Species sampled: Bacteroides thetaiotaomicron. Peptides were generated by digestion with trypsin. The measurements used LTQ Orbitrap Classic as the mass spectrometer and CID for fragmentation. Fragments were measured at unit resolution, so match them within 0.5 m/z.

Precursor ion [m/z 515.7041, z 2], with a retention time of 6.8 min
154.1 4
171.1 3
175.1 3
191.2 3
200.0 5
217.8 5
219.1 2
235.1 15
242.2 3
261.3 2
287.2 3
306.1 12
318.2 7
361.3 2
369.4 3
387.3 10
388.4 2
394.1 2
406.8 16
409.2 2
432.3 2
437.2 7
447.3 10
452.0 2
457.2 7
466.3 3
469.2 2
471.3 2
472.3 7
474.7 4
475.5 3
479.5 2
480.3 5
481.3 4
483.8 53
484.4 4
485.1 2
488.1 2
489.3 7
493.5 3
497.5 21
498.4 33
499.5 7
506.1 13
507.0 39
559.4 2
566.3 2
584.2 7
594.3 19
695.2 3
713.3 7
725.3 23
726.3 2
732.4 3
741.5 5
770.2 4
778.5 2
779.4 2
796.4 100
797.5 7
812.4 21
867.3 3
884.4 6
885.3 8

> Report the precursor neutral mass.
The expression (m/z − 1.00728) × 2 evaluates to 1029.394 Da.

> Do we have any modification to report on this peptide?
Yes. What should be reported: oxidation on M2 and oxidation on M5.

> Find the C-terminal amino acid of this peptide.
K, that is, lysine.

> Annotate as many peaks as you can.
{"y2+": 261.3, "y3+": 318.2, "y4+": 447.3, "y5+": 594.3, "y6+": 725.3, "y7+": 796.4, "y8++": 472.3, "b2+": 235.1, "b3+": 306.1, "b4+": 437.2, "b5+": 584.2, "b6+": 713.3, "b7+": 770.2, "b8+": 884.4, "b6-H2O+": 695.2, "b8-NH3+": 867.3, "a4+": 409.2, "p-H2O++": 507.0, "y6+ iso1": 726.3, "y7+ iso1": 797.5}

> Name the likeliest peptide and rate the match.
1. SM[Oxidation]AMM[Oxidation]EGNK (prob. 0.99)

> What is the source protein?
DUF975 family protein (GAN75_16540, A0A7J5JUP2), residues 139 to 147 (not unique: other genes encoding it, 4).

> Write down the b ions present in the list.
b2, b3, b4, b5, b6, b7 and b8.

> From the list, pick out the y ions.
y2, y3, y4, y5, y6, y7 and y8.